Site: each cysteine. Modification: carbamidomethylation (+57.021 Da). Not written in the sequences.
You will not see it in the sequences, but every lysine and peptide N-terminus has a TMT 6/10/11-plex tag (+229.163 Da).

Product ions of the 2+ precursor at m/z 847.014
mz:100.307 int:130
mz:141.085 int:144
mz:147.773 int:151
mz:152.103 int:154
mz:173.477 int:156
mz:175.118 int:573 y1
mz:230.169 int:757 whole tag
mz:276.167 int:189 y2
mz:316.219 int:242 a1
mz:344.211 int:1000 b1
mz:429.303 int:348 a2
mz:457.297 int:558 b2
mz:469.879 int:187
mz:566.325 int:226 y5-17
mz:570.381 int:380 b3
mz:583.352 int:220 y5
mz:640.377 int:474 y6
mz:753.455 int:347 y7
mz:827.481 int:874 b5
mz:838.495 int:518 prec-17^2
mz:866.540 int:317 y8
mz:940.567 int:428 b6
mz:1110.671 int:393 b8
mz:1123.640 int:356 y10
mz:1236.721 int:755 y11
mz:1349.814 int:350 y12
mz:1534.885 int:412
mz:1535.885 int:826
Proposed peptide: NILQELLGPPITR
Assignment confidence: 0.99
Modifications: only the fixed ones | Chemical formula: C74[13C]4H134N19[15N]O21 | Calculated mass: 1692.0137 Da | Matched intensity: 81% | From protein: Eukaryotic translation initiation factor 4E nuclear import factor 1 (EIF4ENIF1, A0A8V0ZTU2) | Location: 547-559 | Species: Gallus gallus | Order taken from the database: Q4-E5, P9-I11

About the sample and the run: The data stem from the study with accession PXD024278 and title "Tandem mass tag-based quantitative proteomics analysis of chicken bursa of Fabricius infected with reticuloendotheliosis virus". Species of origin: Gallus gallus. Experimental condition: strain: specific-pathogen-free chicken; material: bursa of Fabricius; fraction: 8. The digesting enzyme was trypsin. The peptide ions were fragmented by HCD; the mass spectrometer was Q Exactive Plus.